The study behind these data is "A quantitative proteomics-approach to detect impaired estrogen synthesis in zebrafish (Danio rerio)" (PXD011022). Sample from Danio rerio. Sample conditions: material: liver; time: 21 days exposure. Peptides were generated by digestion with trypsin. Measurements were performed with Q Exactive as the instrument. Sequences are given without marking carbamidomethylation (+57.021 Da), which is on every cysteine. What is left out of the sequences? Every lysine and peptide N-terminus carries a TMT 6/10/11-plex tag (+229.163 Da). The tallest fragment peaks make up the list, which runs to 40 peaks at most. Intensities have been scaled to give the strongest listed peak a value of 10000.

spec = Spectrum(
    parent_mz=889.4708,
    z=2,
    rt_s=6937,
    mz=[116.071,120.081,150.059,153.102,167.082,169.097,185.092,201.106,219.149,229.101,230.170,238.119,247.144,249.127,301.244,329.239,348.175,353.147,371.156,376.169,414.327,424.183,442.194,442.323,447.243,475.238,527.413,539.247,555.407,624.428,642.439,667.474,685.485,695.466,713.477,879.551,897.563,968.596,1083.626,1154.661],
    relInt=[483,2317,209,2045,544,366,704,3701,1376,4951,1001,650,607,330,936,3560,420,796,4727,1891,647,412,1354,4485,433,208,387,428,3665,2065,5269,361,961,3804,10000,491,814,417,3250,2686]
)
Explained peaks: {"imm F": 120.081, "y1": 150.059, "PS-H2O internal": 167.082, "AP internal": 169.097, "PS internal": 185.092, "PM-CO internal": 201.106, "FV-CO internal": 219.149, "PM internal": 229.101, "tag ion": 230.170, "FV internal": 247.144, "y2": 249.127, "a1": 301.244, "b1": 329.239, "PSAD internal": 371.156, "PMF internal": 376.169, "a2": 414.327, "PSADA internal": 442.194, "b2": 442.323, "PMFV internal": 475.238, "a3": 527.413, "PSADAP internal": 539.247, "b3": 555.407, "b4-H2O": 624.428, "b4": 642.439, "a5": 685.485, "b5-H2O": 695.466, "b5": 713.477, "b7-H2O": 879.551, "b7": 897.563, "b8": 968.596, "b9": 1083.626, "b10": 1154.661}
Best candidate: VIISAPSADAPMFVM
Confidence: high
Modified residues: only the fixed ones | Molecular formula: C78[13C]4H133N16[15N]O22S2 | Bonds covered: 11 of 14 | Cleavage: one end was not made by the enzyme | Stretches of unproven order: P6-S7, P11-F13